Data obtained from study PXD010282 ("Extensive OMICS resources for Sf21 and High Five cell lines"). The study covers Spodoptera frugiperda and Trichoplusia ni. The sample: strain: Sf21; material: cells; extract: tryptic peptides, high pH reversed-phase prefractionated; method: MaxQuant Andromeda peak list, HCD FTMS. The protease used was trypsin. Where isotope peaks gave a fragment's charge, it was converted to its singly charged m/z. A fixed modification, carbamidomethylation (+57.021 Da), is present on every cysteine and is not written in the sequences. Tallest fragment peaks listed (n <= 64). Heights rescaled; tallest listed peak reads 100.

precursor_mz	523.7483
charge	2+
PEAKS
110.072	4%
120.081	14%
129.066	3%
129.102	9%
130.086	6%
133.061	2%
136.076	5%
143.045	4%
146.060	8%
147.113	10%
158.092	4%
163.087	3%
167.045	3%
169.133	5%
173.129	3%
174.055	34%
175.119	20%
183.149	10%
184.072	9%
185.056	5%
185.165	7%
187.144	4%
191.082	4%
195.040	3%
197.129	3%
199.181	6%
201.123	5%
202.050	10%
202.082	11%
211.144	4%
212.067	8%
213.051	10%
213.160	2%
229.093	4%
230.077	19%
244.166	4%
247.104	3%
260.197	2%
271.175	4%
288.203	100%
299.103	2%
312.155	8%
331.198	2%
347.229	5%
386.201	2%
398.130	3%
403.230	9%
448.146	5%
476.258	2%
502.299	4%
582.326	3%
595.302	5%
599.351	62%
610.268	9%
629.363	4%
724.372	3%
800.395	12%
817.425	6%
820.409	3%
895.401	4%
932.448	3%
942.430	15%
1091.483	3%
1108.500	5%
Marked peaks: 288.203: y2+, 599.351: y5+, 175.119: y1+, 230.077: b2+, 800.395: y6-NH3+, 202.082: a2+, 213.051: b2-NH3+, 403.230: y3+, 312.155: internal-PVD, 212.067: b2-H2O+, 817.425: y6+, 448.146: b3+, 169.133: internal-PV-CO, 502.299: y4+, 271.175: y2-NH3+, 158.092: y1-NH3+, 197.129: internal-PV, 932.448: y7+, 582.326: y5-NH3+, 386.201: y3-NH3+
Candidate: NDW[+31.9898]PVDIR [strong, 90%]
PTMs: dioxidation on W3
Chemical formula: C45H67N13O16
Backbone bonds with an ion: 7 of 7
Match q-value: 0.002
Order taken from the database: none